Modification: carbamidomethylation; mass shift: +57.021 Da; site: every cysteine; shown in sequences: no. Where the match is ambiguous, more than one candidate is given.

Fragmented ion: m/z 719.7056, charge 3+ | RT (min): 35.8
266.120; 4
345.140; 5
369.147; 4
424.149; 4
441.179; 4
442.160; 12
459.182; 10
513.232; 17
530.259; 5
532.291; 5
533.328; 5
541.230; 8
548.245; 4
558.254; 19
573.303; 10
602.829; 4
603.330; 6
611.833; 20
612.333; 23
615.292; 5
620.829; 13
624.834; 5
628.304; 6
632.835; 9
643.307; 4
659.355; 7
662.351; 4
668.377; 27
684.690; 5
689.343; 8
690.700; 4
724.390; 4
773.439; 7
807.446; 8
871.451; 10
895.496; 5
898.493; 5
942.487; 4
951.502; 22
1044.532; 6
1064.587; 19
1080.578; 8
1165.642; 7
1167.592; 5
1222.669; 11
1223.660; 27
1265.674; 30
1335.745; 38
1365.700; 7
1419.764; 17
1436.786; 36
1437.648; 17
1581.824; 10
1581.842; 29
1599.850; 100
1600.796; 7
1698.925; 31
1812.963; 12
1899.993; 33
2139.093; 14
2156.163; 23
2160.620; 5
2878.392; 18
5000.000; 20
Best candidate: AGESNVYTIGTIGSHHVVSTK
Estimated confidence: near certain, 99%
Not ruled out: none
Mods: none
Theoretical neutral mass: 2156.0862 Da
Measured neutral mass: 2156.095 Da
Residues the ladder does not order: A1-E3, G13-S14, V17-K21
What each peak is:
266.120; 4 (unassigned)
345.140; 5 (b4)
369.147; 4 (unassigned)
424.149; 4 (unassigned)
441.179; 4 (b5-H2O)
442.160; 12 (b5-NH3)
459.182; 10 (b5)
513.232; 17 (unassigned)
530.259; 5 (a6)
532.291; 5 (unassigned)
533.328; 5 (y5)
541.230; 8 (b6-NH3)
548.245; 4 (unassigned)
558.254; 19 (b6)
573.303; 10 (unassigned)
602.829; 4 (y12-H2O(2+))
603.330; 6 (y12-H2O(2+) isotope)
611.833; 20 (y12(2+))
612.333; 23 (y12(2+) isotope)
615.292; 5 (unassigned)
620.829; 13 (unassigned)
624.834; 5 (unassigned)
628.304; 6 (unassigned)
632.835; 9 (unassigned)
643.307; 4 (unassigned)
659.355; 7 (unassigned)
662.351; 4 (unassigned)
668.377; 27 (y13(2+))
684.690; 5 (unassigned)
689.343; 8 (unassigned)
690.700; 4 (unassigned)
724.390; 4 (unassigned)
773.439; 7 (unassigned)
807.446; 8 (y7)
871.451; 10 (unassigned)
895.496; 5 (unassigned)
898.493; 5 (unassigned)
942.487; 4 (unassigned)
951.502; 22 (y9)
1044.532; 6 (unassigned)
1064.587; 19 (y10)
1080.578; 8 (unassigned)
1165.642; 7 (y11)
1167.592; 5 (unassigned)
1222.669; 11 (y12)
1223.660; 27 (unassigned)
1265.674; 30 (unassigned)
1335.745; 38 (y13)
1365.700; 7 (unassigned)
1419.764; 17 (y14-NH3)
1436.786; 36 (y14)
1437.648; 17 (unassigned)
1581.824; 10 (unassigned)
1581.842; 29 (y15-H2O)
1599.850; 100 (y15)
1600.796; 7 (unassigned)
1698.925; 31 (y16)
1812.963; 12 (y17)
1899.993; 33 (y18)
2139.093; 14 (unassigned)
2156.163; 23 (unassigned)
2160.620; 5 (unassigned)
2878.392; 18 (unassigned)
5000.000; 20 (unassigned)

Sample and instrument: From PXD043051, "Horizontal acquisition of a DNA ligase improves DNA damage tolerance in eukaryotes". Origin (species): Adineta vaga. Sample conditions: material: whole animal soluble protein extract. enzyme=trypsin. The instrument used was timsTOF Pro.